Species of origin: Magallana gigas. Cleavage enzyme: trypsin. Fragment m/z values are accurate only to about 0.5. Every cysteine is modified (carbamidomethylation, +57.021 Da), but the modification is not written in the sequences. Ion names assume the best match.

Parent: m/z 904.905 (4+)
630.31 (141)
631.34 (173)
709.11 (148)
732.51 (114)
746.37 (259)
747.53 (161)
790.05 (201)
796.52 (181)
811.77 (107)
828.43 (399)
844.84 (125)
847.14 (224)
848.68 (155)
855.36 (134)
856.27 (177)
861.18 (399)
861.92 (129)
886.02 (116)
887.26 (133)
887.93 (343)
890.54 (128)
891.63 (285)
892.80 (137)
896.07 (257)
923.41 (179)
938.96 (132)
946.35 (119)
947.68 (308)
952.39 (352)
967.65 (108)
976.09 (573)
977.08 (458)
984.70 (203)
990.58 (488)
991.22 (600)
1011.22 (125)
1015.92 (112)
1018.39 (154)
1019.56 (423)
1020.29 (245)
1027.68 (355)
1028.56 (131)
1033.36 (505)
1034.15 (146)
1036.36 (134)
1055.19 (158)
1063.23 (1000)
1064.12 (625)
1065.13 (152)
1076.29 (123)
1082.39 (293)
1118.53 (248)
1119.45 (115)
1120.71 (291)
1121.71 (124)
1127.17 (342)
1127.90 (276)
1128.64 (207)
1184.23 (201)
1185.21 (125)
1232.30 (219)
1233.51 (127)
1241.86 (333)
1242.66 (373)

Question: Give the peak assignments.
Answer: [(630.31, "b5-H2O"), (828.43, "y24³⁺"), (847.14, "y16²⁺"), (861.18, "y25³⁺"), (890.54, "y17²⁺"), (947.68, "y18²⁺"), (952.39, "y27³⁺ or b26³⁺"), (976.09, "y19²⁺"), (990.58, "y28³⁺"), (1018.39, "b8-H2O"), (1019.56, "y20²⁺"), (1033.36, "y29³⁺ or b19-H2O²⁺"), (1036.36, "b8"), (1063.23, "y21²⁺"), (1184.23, "y23²⁺"), (1241.86, "y24²⁺")]

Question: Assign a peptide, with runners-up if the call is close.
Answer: QEDFQDSWVDLESSGNSTGALHSIHNGNSEVEK
Match confidence: very strong

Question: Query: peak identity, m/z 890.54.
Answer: Peak at m/z 890.54, assigned y17²⁺: the last 17 residues (STGALHSIHNGNSEVEK), charge 2+.

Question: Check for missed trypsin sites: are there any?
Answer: The peptide contains none.

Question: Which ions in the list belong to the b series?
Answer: b8.